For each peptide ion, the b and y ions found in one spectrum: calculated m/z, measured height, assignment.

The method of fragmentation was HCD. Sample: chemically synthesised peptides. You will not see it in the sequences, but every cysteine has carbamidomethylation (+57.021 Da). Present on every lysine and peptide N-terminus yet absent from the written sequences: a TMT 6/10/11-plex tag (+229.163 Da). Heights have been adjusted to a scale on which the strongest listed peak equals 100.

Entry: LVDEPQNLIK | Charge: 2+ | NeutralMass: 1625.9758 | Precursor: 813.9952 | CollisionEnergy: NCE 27
343.254 | 33 b1
376.276 | 67 y1
557.350 | 100 b3
686.392 | 67 b4
941.598 | 33 y6
1070.641 | 33 y7

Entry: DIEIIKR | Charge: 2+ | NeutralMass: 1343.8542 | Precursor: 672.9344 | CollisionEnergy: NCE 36
175.119 | 41 y1
345.197 | 43 b1
379.776 | 12 y4++
444.297 | 3 y5++
458.281 | 13 b2
500.839 | 100 y6++
532.377 | 6 y2
585.879 | 20 b6++
587.324 | 33 b3
645.461 | 8 y3
700.408 | 16 b4
758.545 | 19 y4
813.492 | 13 b5
887.588 | 16 y5
1000.672 | 34 y6

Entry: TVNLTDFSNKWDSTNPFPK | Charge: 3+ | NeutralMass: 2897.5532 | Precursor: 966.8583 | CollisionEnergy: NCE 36
331.218 | 23 b1
376.276 | 20 y1
430.286 | 15 b2
473.328 | 100 y2
544.329 | 20 b3
620.397 | 8 y3
657.413 | 11 b4
717.450 | 35 y4
758.461 | 5 b5
789.948 | 8 b10++
831.493 | 7 y5
839.472 | 3 y10++
873.488 | 25 b6
882.988 | 4 b11++
896.493 | 3 y11++
932.540 | 4 y6
940.009 | 1 y12++
940.501 | 27 b12++
984.017 | 4 b13++
1013.544 | 8 y13++
1019.572 | 12 y7
1020.556 | 13 b7
1034.541 | 4 b14++
1091.563 | 17 b15++
1107.588 | 4 b8
1121.581 | 3 y15++
1134.599 | 4 y8
1140.089 | 3 b16++
1213.623 | 4 b17++
1221.631 | 3 b9
1235.144 | 1 y17++
1320.679 | 3 y9

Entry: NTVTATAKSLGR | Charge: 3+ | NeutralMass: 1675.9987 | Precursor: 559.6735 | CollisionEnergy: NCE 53
175.119 | 83 y1
232.140 | 24 y2
344.213 | 86 b1
345.224 | 22 y3
430.779 | 3 y6++
432.257 | 24 y4
445.261 | 100 b2
516.822 | 2 y8++
544.329 | 35 b3
623.382 | 1 b8++
645.377 | 24 b4
716.414 | 11 b5
817.462 | 6 b6
860.552 | 2 y6
888.499 | 3 b7
961.599 | 2 y7
1032.636 | 2 y8
1133.684 | 6 y9